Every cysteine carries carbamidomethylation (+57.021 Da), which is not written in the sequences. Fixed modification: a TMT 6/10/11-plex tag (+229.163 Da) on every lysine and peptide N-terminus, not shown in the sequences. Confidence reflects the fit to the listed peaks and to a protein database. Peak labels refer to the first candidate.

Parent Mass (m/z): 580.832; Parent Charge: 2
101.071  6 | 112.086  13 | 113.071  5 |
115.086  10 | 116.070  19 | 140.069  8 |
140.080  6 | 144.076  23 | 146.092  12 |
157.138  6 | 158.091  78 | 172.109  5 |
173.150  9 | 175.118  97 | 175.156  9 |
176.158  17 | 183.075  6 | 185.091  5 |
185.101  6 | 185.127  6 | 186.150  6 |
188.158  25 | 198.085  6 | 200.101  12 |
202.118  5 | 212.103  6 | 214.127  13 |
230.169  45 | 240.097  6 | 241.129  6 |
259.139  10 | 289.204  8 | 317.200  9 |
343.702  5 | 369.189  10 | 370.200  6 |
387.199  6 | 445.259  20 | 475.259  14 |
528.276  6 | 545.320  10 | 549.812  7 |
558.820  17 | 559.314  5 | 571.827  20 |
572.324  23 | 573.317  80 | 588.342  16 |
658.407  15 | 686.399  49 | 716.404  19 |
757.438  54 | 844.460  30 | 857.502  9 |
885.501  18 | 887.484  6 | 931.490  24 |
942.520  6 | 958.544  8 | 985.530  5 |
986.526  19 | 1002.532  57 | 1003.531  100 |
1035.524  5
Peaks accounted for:
175.12  y1+ +R
475.26  y4+ +AQT
588.34  y5+ +I
716.40  y6+ +Q
844.46  y7+ +Q
317.20  b1+ +S
445.26  b2+ +Q
573.32  b3+ +Q
686.40  b4+ +I
757.44  b5+ +A
885.50  b6+ +Q
158.09  y1-NH3+
259.14  y2-NH3+
387.20  y3-NH3+
289.20  a1+
545.32  a3+
658.41  a4+
857.50  a6+
571.83  p-H2O++
572.32  p-NH3++
172.11  int. AQ-CO
185.13  int. IA
200.10  int. AQ
101.07  Imm-Q
112.09  Imm-R-NH3
230.17  cleaved tag
Top hit: SQQIAQTR (prob. 99%)
Monoisotopic mass: 1159.6512 Da | Share of listed intensity explained: 57% | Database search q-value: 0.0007 | Source protein: Uncharacterized protein (HaLaN_09105, A0A699YUI7) | Residues: 21-28

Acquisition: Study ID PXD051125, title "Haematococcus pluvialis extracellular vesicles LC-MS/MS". The sample: organism: Haematococcus pluvialis; material: extracellular vesicles from culture medium; treatment: high light (350 µmol/m2/s) and sodium acetate (45 mM) stress; extract: exosome protein extraction kit, tryptic peptides; method: TMT labelling, HPLC fractionation, LC-MS/MS. Digestion of the proteins employed trypsin.